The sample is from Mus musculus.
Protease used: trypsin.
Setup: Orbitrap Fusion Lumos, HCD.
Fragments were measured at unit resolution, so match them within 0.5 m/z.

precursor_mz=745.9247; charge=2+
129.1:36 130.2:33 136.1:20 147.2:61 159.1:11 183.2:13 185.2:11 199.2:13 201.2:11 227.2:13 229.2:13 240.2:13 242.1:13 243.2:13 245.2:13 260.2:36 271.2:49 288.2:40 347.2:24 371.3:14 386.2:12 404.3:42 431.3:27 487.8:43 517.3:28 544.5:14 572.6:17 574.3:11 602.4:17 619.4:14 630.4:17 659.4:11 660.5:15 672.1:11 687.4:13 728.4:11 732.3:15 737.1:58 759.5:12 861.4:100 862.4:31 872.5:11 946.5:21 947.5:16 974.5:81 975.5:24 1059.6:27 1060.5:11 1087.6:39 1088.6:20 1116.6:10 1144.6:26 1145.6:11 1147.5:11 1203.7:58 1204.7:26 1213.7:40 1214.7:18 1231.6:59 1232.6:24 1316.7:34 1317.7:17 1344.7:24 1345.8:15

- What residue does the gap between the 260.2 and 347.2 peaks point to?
  The interval measures 87.0 and matches serine (S), residue mass 87.0.

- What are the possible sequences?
  MRPSFLEIIGSIK
ID confidence: secure
Alternative assignments: nothing close

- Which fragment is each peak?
  y1-H2O = 129.1; y1 = 147.2; y2-H2O = 242.1; y2 = 260.2; b2-NH3 = 271.2; b2 = 288.2; y3 = 347.2; y4-H2O = 386.2; y4 = 404.3; b7^2+ = 431.3; b8^2+ = 487.8; y5 = 517.3; b9^2+ = 544.5; y11^2+ or b5-NH3 = 602.4; b5 = 619.4; y6 = 630.4; b6 = 732.3; prec-H2O^2+ = 737.1; y7 = 759.5; b7 = 861.4; b7 isotope = 862.4; y8 = 872.5; a8 = 946.5; b8 = 974.5; b8 isotope = 975.5; a9 = 1059.6; b9 = 1087.6; a10 = 1116.6; b10 = 1144.6; b10 isotope = 1145.6; y11 = 1203.7; y11 isotope = 1204.7; b11-H2O = 1213.7; b11-H2O isotope = 1214.7; b11 = 1231.6; b11 isotope = 1232.6; b12 = 1344.7; b12 isotope = 1345.8

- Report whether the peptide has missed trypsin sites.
  None present.

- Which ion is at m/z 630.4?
  That peak, m/z 630.4, is y6: the last 6 residues (IIGSIK), charge 1+.